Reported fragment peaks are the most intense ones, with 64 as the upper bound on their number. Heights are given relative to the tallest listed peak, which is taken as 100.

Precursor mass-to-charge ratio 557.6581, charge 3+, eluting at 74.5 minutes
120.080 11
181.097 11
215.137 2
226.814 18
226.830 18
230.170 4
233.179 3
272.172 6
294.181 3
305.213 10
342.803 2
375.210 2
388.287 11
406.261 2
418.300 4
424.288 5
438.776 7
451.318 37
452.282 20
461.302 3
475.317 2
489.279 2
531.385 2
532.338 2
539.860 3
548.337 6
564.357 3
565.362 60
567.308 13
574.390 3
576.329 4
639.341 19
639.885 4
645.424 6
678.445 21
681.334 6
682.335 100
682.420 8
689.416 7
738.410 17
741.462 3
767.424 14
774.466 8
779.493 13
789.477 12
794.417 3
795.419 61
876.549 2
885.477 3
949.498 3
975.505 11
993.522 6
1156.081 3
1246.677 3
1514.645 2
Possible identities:
1) [TMTpro]-FN[Deamidated]DLPTLNK[TMTpro] 0.99
Mods: a TMTpro tag on the N-terminus, deamidation on N2 and a TMTpro tag on K9
Calculated mass: 1669.9536 Da
Explained intensity: 65%
Protein match: 2-oxoadipate dioxygenase/decarboxylase (Bd2420, Q6MKH3)
Protein's organism: Bdellovibrio bacteriovorus
Observed mass: 1669.952 Da
Identified fragments:
451.318 y_1
565.362 y_2
678.445 y_3
779.493 y_4
876.549 y_5
438.776 y_5++
452.282 b_1
567.308 b_2
682.335 b_3
795.419 b_4
993.522 b_6
548.337 y_2-NH3
975.505 b_6-H2O
424.288 a_1
767.424 a_4
215.137 int(TL)
120.080 immonium F
305.213 whole tag

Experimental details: The protein sample was treated with trypsin for digestion. Data acquired on Orbitrap Fusion Lumos.